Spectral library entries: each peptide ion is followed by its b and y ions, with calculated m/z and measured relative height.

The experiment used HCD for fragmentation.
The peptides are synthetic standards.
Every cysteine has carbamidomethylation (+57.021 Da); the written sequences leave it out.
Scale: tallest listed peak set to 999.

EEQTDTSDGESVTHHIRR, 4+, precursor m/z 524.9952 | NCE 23
(963.354,11) b9
(805.388,79) y14²⁺
(791.305,11) b7
(747.874,386) y13²⁺
(704.273,114) b6
(697.350,726) y12²⁺
(653.834,999) y11²⁺
(613.630,295) y16³⁺
(603.226,114) b5
(596.321,908) y10²⁺
(570.943,885) y15³⁺
(567.810,238) y9²⁺
(537.261,601) y14³⁺
(503.289,874) y8²⁺
(498.918,465) y13³⁺
(488.199,45) b4
(465.236,318) y12³⁺
(459.773,170) y7²⁺
(436.225,261) y11³⁺
(410.238,159) y6²⁺
(397.883,227) y10³⁺
(387.151,170) b3
(378.876,11) y9³⁺
(359.715,23) y5²⁺
(335.862,91) y8³⁺
(259.092,125) b2
(175.119,23) y1

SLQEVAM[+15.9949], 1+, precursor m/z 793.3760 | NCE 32
(628.330,50) b6
(557.293,150) b5
(465.201,50) y4
(458.225,999) b4
(336.159,200) y3
(329.182,519) b3
(237.090,500) y2
(201.123,220) b2
(166.053,370) y1

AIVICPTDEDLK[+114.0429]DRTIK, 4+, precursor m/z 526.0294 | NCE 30
(1231.664,20) y9
(1102.621,20) y8
(987.595,30) y7
(909.457,60) y14²⁺
(874.510,30) y6
(852.915,539) y13²⁺
(772.899,999) y12²⁺
(724.373,170) y11²⁺
(673.849,430) y10²⁺
(639.663,10) y15³⁺
(632.373,50) y5
(616.336,150) y9²⁺
(568.946,230) y13³⁺
(551.814,120) y8²⁺
(517.346,70) y4
(515.602,130) y12³⁺
(494.301,100) y7²⁺
(437.759,20) y6²⁺
(397.281,60) b4
(284.197,170) b3
(260.197,20) y2
(185.128,310) b2
(147.113,100) y1